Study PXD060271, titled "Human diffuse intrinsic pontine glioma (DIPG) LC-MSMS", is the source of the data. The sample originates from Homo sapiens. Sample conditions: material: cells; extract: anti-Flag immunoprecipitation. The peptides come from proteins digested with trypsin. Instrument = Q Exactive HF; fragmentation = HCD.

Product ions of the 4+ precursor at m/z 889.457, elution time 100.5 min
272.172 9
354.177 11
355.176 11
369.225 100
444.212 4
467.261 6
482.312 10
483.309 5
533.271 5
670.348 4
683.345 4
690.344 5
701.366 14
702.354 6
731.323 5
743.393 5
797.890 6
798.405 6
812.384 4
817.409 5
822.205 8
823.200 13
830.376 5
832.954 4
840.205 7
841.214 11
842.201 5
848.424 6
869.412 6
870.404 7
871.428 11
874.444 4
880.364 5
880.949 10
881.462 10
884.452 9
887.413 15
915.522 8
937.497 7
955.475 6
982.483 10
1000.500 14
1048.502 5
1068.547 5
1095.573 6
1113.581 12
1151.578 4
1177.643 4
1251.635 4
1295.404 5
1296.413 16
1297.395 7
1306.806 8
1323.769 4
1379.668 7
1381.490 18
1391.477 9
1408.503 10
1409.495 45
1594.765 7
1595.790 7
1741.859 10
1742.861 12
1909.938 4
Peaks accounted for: 533.271 [y4], 701.366 [y6 +PA], 848.424 [y7 +F], 731.323 [b7], 830.376 [b8 +V], 887.413 [b9 +G], 1000.500 [b10 +L], 1113.581 [b11 +L], 683.345 [y6-H2O], 812.384 [b8-H2O], 869.412 [b9-H2O], 982.483 [b10-H2O], 1095.573 [b11-H2O], 1595.790 [b29-H2O^2]
Shortlist:
  QSSVAEEVGLLPQQIQAVRDDVESQFPAWISQ [probable, 90%]
Mods: none
Share of listed intensity explained: 18%
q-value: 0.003
Measured neutral mass: 3553.799 Da